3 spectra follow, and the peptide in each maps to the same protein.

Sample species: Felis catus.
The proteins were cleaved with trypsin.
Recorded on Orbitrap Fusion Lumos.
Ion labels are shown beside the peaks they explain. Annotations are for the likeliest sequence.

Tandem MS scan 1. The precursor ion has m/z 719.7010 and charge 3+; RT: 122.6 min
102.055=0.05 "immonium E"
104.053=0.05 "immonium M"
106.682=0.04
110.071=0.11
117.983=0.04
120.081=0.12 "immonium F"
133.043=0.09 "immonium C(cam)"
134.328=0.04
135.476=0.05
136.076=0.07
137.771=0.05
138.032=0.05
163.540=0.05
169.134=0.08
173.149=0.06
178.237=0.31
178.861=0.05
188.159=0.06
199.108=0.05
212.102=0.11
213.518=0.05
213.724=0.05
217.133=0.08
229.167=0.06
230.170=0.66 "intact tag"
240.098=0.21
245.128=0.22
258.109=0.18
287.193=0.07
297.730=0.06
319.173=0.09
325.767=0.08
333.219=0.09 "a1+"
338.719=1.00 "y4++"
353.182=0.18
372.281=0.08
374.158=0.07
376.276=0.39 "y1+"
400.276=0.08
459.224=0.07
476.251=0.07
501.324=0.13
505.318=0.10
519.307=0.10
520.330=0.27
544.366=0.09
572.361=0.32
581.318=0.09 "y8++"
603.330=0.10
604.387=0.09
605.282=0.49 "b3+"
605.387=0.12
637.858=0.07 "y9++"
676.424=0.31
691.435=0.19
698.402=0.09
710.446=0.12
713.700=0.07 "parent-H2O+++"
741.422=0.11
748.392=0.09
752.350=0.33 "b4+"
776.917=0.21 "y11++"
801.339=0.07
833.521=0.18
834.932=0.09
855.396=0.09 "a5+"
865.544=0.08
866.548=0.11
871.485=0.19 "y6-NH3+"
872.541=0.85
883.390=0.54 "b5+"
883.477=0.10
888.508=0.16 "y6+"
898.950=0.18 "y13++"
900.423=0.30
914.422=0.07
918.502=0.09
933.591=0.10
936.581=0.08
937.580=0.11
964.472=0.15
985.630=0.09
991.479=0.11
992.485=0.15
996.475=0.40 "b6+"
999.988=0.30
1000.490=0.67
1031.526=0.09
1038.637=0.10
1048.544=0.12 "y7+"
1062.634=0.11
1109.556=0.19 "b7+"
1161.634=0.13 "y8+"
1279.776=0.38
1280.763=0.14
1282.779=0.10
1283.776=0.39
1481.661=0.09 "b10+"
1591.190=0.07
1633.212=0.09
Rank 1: [TMT6plex]-MEDFMLLC[Carbamidomethyl]PDGSRK[TMT6plex]
Certainty: confident, 99%
Lower-ranked matches: nothing close

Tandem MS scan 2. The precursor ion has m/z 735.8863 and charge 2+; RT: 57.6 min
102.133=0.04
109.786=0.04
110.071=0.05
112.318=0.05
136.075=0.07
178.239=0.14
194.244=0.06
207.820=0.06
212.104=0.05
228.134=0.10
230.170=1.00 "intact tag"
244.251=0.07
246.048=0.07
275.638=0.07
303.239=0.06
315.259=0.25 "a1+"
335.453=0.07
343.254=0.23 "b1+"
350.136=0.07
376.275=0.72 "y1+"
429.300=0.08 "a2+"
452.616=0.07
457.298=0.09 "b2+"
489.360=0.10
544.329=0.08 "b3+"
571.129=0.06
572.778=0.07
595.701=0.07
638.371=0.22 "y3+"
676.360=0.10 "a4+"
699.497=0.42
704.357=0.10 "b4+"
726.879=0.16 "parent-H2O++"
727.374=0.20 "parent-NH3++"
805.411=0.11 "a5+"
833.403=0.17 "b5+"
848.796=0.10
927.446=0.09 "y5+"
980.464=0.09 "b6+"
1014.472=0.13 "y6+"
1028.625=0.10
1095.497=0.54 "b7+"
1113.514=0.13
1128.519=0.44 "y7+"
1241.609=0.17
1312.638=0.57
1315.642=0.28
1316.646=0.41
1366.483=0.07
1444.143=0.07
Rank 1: [TMT6plex]-INSC[Carbamidomethyl]EFDK[TMT6plex]
Certainty: confident, 99%
Lower-ranked matches: nothing close

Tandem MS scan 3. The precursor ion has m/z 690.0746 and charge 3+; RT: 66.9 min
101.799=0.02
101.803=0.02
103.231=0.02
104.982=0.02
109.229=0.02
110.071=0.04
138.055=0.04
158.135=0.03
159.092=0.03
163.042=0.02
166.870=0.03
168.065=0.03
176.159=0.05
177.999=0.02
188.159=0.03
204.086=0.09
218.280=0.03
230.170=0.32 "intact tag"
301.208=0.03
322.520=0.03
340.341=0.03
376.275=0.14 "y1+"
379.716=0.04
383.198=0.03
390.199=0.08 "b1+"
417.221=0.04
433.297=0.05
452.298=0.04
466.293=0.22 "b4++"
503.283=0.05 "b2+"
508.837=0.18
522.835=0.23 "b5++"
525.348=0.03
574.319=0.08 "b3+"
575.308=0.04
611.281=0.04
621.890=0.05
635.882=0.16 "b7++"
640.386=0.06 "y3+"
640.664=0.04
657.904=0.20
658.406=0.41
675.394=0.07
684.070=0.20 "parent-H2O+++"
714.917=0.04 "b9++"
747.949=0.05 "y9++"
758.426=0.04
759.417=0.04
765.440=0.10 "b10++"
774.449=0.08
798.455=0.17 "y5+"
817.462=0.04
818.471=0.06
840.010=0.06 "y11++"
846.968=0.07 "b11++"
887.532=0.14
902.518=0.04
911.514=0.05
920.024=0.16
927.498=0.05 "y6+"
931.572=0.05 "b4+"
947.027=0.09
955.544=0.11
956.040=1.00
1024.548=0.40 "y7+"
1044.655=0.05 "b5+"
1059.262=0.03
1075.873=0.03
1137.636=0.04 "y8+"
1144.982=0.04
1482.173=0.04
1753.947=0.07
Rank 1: [TMT6plex]-C[Carbamidomethyl]LAK[TMT6plex]LPEGTTYK[TMT6plex]
Certainty: confident, 99%
Lower-ranked matches: nothing close

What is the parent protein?
Serotransferrin (TF, A0ABI7XZV6).

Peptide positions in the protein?
INSCEFDK (497-504), MEDFMLLCPDGSRK (585-598), CLAKLPEGTTYK (666-677).

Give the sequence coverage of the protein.
Of the 708 residues in the protein, the peptides cover 34, or 5%.